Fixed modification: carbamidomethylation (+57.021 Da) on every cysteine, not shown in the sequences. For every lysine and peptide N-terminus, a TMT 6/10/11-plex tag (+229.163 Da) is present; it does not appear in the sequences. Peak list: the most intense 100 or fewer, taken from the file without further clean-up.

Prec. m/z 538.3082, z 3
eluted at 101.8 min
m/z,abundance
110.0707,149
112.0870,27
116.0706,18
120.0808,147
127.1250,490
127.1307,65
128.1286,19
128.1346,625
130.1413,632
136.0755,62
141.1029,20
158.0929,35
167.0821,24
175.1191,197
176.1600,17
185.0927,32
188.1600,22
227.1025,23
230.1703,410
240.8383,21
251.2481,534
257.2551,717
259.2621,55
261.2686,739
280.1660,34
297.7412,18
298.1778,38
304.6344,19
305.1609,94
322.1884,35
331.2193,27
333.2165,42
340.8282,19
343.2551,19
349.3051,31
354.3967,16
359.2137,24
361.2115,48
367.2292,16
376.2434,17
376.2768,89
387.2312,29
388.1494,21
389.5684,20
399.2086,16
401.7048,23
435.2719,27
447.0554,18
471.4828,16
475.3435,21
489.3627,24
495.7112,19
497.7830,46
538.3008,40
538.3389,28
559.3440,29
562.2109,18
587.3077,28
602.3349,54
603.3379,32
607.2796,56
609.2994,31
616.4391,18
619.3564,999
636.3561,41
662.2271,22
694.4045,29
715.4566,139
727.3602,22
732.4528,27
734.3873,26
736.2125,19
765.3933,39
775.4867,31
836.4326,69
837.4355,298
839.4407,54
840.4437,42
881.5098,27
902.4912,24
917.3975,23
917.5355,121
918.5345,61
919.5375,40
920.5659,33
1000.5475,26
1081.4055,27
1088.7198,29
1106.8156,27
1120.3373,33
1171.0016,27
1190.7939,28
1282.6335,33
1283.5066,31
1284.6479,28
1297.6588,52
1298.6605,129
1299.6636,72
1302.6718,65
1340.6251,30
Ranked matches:
#1 EKYDPSLFR - near certain, 98%
Modifications: only the fixed ones
Mass error: +0.1 ppm
Bonds covered: 6 of 8
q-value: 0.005
From protein: W2 domain-containing protein (MGAL_10B054127, A0A8B6D9H8)
Neutral mass: 1611.903 Da
Stretches of unproven order: K2-Y3, P5-S6
Fragment annotation:
112.0870: immonium R-NH3
120.0808: immonium F
127.1250: tag reporter
127.1307: tag reporter
128.1286: tag reporter
128.1346: tag reporter
130.1413: tag reporter
136.0755: immonium Y
158.0929: y1-NH3
175.1191: y1
230.1703: whole tag
280.1660: internal PSL-H2O
298.1778: internal PSL
305.1609: y2-NH3
322.1884: y2
331.2193: a1
359.2137: b1
435.2719: y3
497.7830: b4^2+
602.3349: y5-NH3
603.3379: y5-NH3 isotope
619.3564: y5
636.3561: internal KYD
734.3873: y6

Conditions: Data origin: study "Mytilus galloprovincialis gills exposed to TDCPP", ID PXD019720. Sampled organism(s): Mytilus galloprovincialis. Recorded for this sample: run type: fraction series; material: gills; mixed conditions: control, solvent control (acetone) and TDCPP 10 µg/L at 7 and 28 days; extract: high pH reversed-phase peptide fraction; fraction: fraction 5. Enzyme used for proteolysis: trypsin. What were the spectra measured on? LTQ Orbitrap Elite.